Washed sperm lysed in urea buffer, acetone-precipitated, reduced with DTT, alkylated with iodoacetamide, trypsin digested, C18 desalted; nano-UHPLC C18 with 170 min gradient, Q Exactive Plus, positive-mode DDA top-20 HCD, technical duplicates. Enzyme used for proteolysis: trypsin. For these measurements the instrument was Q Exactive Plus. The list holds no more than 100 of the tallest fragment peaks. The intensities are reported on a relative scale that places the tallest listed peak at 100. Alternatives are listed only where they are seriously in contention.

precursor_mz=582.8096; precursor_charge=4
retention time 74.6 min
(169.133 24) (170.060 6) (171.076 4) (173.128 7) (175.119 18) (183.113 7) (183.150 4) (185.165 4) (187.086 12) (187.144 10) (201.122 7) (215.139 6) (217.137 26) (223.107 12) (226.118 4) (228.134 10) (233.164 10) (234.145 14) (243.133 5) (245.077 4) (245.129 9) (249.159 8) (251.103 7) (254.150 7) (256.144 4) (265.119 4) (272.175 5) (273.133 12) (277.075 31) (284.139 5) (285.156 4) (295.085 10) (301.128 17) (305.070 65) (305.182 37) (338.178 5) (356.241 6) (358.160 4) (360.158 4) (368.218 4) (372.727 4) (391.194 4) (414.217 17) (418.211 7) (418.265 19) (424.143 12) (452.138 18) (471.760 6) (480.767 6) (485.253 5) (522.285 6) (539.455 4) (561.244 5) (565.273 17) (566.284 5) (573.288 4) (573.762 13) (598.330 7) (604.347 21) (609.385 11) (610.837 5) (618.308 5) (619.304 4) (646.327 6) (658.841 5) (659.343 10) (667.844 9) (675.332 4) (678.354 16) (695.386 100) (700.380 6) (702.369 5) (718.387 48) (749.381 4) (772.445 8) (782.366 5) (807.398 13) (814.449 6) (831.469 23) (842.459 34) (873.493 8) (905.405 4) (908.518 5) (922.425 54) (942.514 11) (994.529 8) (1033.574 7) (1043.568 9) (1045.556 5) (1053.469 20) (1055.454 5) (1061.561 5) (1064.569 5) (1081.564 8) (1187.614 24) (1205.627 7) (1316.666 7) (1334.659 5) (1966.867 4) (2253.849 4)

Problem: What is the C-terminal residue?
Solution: Lysine, i.e. K.

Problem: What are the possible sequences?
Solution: AKRPGVYTSTWSYLNWIASK
Estimated confidence: 0.99

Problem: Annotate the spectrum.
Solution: 183.113 (b2-17); 201.122 (y4-17^2); 234.145 (y2); 254.150 (internal-PGV); 305.182 (y3); 356.241 (b3); 391.194 (internal-YLN); 418.265 (y4); 471.760 (b9-18^2); 480.767 (b9^2); 485.253 (internal-NWIA); 522.285 (b10-18^2); 604.347 (y5); 609.385 (b6); 658.841 (b12-18^2); 667.844 (b12^2); 700.380 (y6-18); 718.387 (y6); 749.381 (b13^2); 772.445 (b7); 814.449 (y7-17); 831.469 (y7); 873.493 (b8); 942.514 (b9-18); 994.529 (y8); 1033.574 (a10); 1043.568 (b10-18); 1061.561 (b10); 1081.564 (y9); 1316.666 (b12-18)

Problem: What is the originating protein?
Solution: Acrosin (ACR, Q9GL10), residues 267 to 286; it is shared, with other genes numbering 1.

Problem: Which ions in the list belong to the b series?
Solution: b3, b6, b7, b8, b9, b10, b12 and b13.